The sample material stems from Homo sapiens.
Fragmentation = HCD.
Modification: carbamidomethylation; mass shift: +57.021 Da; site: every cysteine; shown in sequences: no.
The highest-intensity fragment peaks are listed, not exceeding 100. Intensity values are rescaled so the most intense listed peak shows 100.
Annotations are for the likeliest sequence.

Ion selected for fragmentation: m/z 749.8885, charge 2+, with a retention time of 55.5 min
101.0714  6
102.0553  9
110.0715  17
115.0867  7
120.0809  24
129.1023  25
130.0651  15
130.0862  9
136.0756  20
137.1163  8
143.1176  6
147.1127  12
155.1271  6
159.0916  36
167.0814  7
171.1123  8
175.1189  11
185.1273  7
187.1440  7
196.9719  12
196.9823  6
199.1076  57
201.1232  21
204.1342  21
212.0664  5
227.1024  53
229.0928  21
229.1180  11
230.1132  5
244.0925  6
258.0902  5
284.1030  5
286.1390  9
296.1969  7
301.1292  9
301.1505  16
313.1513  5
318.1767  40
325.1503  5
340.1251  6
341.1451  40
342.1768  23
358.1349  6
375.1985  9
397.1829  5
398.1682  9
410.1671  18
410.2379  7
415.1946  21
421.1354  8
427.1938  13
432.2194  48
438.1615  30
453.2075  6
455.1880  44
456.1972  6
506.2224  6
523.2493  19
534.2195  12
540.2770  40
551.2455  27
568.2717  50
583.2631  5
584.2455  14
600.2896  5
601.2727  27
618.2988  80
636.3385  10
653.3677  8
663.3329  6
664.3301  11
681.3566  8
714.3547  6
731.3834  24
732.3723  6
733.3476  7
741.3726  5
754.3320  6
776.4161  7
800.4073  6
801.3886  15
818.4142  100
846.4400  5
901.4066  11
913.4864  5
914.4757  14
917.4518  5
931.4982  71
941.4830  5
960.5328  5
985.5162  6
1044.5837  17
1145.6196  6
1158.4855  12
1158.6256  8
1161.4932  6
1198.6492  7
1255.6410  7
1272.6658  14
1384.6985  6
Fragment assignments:
| m/z | ion |
|---|---|
| 147.1127 | y1 +K |
| 204.1342 | y2 +G |
| 318.1767 | y3 +N |
| 432.2194 | y4 +N |
| 618.2988 | y5 +W |
| 731.3834 | y6 +I |
| 818.4142 | y7 +S |
| 931.4982 | y8 +I |
| 1044.5837 | y9 +L |
| 1158.6256 | y10 +N |
| 1272.6658 | y11 +N |
| 227.1024 | b2 +PE |
| 341.1451 | b3 +N |
| 455.1880 | b4 +N |
| 568.2717 | b5 +L |
| 681.3566 | b6 +I |
| 129.1023 | y1-H2O |
| 130.0862 | y1-NH3 |
| 301.1505 | y3-NH3 |
| 415.1946 | y4-NH3 |
| 601.2727 | y5-NH3 |
| 714.3547 | y6-NH3 |
| 800.4073 | y7-H2O |
| 801.3886 | y7-NH3 |
| 913.4864 | y8-H2O |
| 914.4757 | y8-NH3 |
| 1255.6410 | y11-NH3 |
| 438.1615 | b4-NH3 |
| 551.2455 | b5-NH3 |
| 664.3301 | b6-NH3 |
| 199.1076 | a2 |
| 313.1513 | a3 |
| 427.1938 | a4 |
| 540.2770 | a5 |
| 741.3726 | p-NH3++ |
| 201.1232 | int. IS |
| 229.0928 | int. NN |
| 244.0925 | int. EN |
| 301.1292 | int. WN |
| 340.1251 | int. ENN-H2O |
| 342.1768 | int. NNL |
| 358.1349 | int. ENN |
| 102.0553 | E immonium |
| 159.0916 | W immonium |
Best hit: PENNLISIWNNGK - 99%
Mods: none
Error: +3.2 ppm
Explained intensity: 70%
Cleavages seen: 11 of 12
Source protein: DNA topoisomerase 2-alpha (TOP2A, P11388)
Residues: 111-123
Taxon: Homo sapiens